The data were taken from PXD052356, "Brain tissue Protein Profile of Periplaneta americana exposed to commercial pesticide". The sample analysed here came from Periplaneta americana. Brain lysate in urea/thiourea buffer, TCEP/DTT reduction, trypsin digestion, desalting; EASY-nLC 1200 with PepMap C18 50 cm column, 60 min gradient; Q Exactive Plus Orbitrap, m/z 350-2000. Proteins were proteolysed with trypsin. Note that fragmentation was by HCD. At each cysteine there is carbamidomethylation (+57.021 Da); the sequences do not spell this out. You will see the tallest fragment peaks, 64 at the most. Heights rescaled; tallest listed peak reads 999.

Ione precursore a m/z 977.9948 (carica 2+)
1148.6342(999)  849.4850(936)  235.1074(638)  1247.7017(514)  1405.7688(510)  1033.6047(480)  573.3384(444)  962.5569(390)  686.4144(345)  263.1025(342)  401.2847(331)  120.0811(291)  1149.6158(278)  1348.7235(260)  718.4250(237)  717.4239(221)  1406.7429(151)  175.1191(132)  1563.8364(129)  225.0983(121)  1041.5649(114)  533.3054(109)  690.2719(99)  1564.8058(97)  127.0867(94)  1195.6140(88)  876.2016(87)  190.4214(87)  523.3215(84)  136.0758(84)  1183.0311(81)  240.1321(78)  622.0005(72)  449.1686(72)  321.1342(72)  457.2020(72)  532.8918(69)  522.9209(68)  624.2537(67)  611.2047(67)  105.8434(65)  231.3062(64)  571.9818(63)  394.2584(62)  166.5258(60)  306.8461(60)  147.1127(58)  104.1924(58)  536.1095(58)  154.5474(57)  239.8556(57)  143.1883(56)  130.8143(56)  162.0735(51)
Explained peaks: 175.1191 y1; 401.2847 y3; 573.3384 y5; 686.4144 y6; 849.4850 y7; 962.5569 y8; 1033.6047 y9; 1148.6342 y10; 1247.7017 y11; 1405.7688 y13; 1563.8364 y15; 263.1025 b2; 449.1686 b4; 690.2719 b7-H2O; 235.1074 a2; 120.0811 imm. F; 136.0758 imm. Y
Interpretation: DFEGTGTVDAIYLGDILR
Est. probability: 99%
Molecular formula: C87H135N21O30
Precursor error: +3.4 ppm
Share of listed intensity explained: 66%
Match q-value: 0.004
Source protein: Myosin light chain alkali (G8XWV3)
Residues whose order the peaks leave open: D1-F2, G6-T7, G14-D15